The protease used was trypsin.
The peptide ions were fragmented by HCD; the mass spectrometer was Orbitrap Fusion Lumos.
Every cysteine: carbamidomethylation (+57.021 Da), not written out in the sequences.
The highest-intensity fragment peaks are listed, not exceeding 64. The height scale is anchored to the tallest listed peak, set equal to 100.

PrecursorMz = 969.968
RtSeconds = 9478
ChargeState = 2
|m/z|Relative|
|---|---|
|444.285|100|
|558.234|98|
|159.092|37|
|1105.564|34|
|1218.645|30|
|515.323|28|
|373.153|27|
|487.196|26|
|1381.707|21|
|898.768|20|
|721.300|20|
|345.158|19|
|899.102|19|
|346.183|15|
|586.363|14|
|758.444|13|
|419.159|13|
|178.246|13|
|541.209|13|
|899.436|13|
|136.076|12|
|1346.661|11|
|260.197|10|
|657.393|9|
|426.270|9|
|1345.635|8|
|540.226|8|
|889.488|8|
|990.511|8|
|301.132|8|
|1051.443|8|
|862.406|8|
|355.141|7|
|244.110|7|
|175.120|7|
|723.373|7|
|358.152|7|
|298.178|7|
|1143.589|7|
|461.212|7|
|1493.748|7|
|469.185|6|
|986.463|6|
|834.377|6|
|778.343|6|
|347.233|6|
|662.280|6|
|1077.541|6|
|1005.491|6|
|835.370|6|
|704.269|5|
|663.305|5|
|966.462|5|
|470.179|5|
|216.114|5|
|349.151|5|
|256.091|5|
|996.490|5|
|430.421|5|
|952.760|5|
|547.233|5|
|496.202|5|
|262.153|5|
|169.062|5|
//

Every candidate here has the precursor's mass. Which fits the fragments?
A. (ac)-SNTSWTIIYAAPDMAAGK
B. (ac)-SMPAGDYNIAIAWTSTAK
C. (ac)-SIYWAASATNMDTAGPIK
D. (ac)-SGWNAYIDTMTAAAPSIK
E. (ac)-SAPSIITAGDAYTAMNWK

D - (ac)-SGWNAYIDTMTAAAPSIK. Matches among the b and y ions: 0 for A, 0 for B, 3 for C, 16 for D and 0 for E.

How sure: very strong
Explained peaks: 444.285 is y(4), 558.234 is b(5), 159.092 is imm W, 1105.564 is y(11), 1218.645 is y(12), 515.323 is y(5), 373.153 is b(3), 487.196 is b(4), 1381.707 is y(13), 721.300 is b(6), 345.158 is a(3), 586.363 is y(6), 758.444 is y(8), 541.209 is b(5)-NH3, 136.076 is imm Y, 260.197 is y(2), 657.393 is y(7), 426.270 is y(4)-H2O, 540.226 is b(5)-H2O, 889.488 is y(9), 301.132 is internal WN, 355.141 is b(3)-H2O, 244.110 is internal GW, 358.152 is internal GWN, 298.178 is internal PSI, 461.212 is internal IDTM, 469.185 is b(4)-H2O, 834.377 is b(7), 347.233 is y(3), 704.269 is b(6)-NH3, 216.114 is internal GW-CO, 349.151 is internal NAY, 169.062 is b(2)-H2O